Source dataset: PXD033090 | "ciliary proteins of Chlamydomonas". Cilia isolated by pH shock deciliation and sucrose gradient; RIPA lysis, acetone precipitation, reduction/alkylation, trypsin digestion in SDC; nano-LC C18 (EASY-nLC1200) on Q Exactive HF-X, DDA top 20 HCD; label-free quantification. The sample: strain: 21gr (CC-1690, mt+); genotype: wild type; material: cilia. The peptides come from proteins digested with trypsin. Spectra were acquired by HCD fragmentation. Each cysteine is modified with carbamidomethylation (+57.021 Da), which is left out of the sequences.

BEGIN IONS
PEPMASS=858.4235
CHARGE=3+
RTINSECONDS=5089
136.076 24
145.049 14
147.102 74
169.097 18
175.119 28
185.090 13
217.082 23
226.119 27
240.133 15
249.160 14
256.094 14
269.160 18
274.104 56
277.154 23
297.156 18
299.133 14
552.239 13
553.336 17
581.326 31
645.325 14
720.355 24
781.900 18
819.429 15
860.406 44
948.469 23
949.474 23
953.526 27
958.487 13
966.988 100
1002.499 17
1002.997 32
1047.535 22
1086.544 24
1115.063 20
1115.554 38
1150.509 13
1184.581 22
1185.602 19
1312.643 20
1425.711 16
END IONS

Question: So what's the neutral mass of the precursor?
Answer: In daltons, 2572.249, from (m/z − 1.00728) × 3.

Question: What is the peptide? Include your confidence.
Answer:
* TDGAGPAAPSWHLQHVEVASSATGAR: 99%

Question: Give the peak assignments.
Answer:
  169.097 int PA
  175.119 y1
  185.090 int PS
  217.082 b2
  226.119 int AGP
  240.133 int PAA
  256.094 b3-18
  274.104 b3
  297.156 int AGPA
  552.239 b7-18
  720.355 y8
  781.900 y15^2
  819.429 y9
  948.469 y10
  949.474 y10 isotope
  958.487 y18-17^2
  966.988 y18^2
  1002.499 y19^2
  1002.997 y19^2 isotope
  1047.535 y11
  1086.544 y21^2
  1115.063 y22^2
  1184.581 y12
  1312.643 y13
  1425.711 y14

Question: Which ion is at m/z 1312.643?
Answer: Identity of m/z 1312.643: y13 - the last 13 residues (QHVEVASSATGAR), charge 1+.

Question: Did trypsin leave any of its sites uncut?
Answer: The peptide contains none.

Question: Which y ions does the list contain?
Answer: y1, y8, y9, y10, y11, y12, y13, y14, y15, y18, y19, y21 and y22.

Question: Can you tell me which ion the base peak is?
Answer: The peak at m/z 966.988 is the ion y18^2, which here means the last 18 residues (PSWHLQHVEVASSATGAR), charge 2+.